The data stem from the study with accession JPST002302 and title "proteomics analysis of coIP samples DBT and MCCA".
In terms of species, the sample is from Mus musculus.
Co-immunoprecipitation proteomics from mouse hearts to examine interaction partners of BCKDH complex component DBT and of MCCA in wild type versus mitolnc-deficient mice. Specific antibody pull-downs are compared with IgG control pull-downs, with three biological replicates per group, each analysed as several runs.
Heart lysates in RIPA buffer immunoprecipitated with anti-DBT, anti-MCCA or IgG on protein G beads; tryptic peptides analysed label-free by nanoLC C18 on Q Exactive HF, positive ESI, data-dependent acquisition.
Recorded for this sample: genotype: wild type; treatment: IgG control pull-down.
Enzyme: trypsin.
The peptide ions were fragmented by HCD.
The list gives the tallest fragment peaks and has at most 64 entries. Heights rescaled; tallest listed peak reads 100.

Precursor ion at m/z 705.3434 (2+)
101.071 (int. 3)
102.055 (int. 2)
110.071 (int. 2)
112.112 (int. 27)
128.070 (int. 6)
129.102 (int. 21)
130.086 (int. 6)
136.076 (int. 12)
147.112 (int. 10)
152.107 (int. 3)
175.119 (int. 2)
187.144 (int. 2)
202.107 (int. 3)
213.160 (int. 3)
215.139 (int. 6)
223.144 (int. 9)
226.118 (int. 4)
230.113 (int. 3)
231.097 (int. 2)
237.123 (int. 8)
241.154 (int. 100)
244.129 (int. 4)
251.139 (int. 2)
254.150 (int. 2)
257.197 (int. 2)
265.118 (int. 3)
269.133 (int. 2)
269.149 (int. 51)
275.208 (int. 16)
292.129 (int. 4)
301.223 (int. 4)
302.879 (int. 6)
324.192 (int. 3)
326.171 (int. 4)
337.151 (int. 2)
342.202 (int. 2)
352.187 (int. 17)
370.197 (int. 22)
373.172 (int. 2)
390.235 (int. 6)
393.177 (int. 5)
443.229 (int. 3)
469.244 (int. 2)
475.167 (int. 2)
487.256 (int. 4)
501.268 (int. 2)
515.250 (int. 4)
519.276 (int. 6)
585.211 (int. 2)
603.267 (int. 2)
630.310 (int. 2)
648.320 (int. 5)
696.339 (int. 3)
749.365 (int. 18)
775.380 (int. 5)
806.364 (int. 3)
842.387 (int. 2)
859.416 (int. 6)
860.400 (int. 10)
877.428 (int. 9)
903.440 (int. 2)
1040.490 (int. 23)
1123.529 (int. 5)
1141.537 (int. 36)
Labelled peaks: 241.154 a2 | 269.149 b2 | 1141.537 y9 | 1040.490 y8 | 370.197 b3 | 129.102 y1-H2O | 749.365 y6 | 352.187 b3-H2O | 275.208 y2 | 136.076 Imm-Y | 860.400 y7-NH3 | 147.112 y1 | 877.428 y7 | 237.123 TY-CO internal | 390.235 y3 | 130.086 y1-NH3 | 128.070 a1 | 859.416 y7-H2O | 215.139 LT internal | 519.276 y4 | 1123.529 y9-H2O | 393.177 TYQ internal | 648.320 y5 | 244.129 DK internal | 292.129 YQ internal | 515.250 b4-H2O | 265.118 TY internal | 101.071 Imm-Q | 696.339 p-H2O^2 | 230.113 QT internal | 342.202 a3 | 257.197 y2-H2O | 630.310 y5-H2O | 187.144 LT-CO internal | 373.172 EDK internal | 501.268 y4-H2O | 102.055 Imm-E | 475.167 TEED internal | 231.097 TE internal | 251.139 b2-H2O
Shortlist:
  (+26)-ELTYQTEEDKK - fairly high
Precursor error: +0.0 ppm | Matched intensity: 82% | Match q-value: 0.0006 | Taxon: Mus musculus | Residues the ladder does not order: E1-L2